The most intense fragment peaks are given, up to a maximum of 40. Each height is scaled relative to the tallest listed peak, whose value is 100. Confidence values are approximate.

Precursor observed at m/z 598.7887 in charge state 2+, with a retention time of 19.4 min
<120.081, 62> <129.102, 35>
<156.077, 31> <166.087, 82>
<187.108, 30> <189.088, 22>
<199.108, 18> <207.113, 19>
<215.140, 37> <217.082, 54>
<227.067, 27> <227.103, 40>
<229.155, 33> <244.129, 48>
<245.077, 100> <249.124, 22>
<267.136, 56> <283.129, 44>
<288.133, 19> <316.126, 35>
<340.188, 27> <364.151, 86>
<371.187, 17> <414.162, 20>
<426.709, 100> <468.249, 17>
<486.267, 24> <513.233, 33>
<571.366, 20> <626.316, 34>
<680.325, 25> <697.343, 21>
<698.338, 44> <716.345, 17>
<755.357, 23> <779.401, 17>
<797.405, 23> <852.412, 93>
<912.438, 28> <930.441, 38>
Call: ELKDETVDTF - highly likely
Modifications: none | Elemental formula: C52H81N11O21 | Error: +1.7 ppm | Matched intensity: 34% | Bonds covered: 3 of 9 | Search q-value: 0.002 | Measured neutral mass: 1195.563 Da | Peptide ends: one end was not made by the enzyme | Stretches of unproven order: E1-T6, V7-D8
Assigned peaks:
<120.081, 62> [imm(F)] <129.102, 35> [none]
<156.077, 31> [none] <166.087, 82> [y(1)]
<187.108, 30> [none] <189.088, 22> [none]
<199.108, 18> [none] <207.113, 19> [none]
<215.140, 37> [a(2)] <217.082, 54> [none]
<227.067, 27> [none] <227.103, 40> [none]
<229.155, 33> [none] <244.129, 48> [none]
<245.077, 100> [none] <249.124, 22> [y(2)-H2O]
<267.136, 56> [y(2)] <283.129, 44> [none]
<288.133, 19> [none] <316.126, 35> [none]
<340.188, 27> [none] <364.151, 86> [y(3)-H2O]
<371.187, 17> [none] <414.162, 20> [none]
<426.709, 100> [none] <468.249, 17> [b(4)-H2O]
<486.267, 24> [none] <513.233, 33> [none]
<571.366, 20> [none] <626.316, 34> [none]
<680.325, 25> [none] <697.343, 21> [none]
<698.338, 44> [b(6)-H2O] <716.345, 17> [b(6)]
<755.357, 23> [none] <779.401, 17> [none]
<797.405, 23> [b(7)-H2O] <852.412, 93> [none]
<912.438, 28> [b(8)-H2O] <930.441, 38> [b(8)]

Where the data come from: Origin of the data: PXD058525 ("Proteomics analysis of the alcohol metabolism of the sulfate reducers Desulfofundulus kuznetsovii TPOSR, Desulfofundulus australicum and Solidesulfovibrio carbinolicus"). Sample details: organism: Desulfofundulus kuznetsovii; strain: TPOSR; material: cells; genotype: wild type; treatment: electron donor: butanol; dose: 5 mM; medium: sulfate basal medium with cobalt and vitamin B12; time: mid-exponential phase; setting: 55 °C. Protease used: trypsin. Mass spectrometer Orbitrap Exploris 480, fragmentation HCD.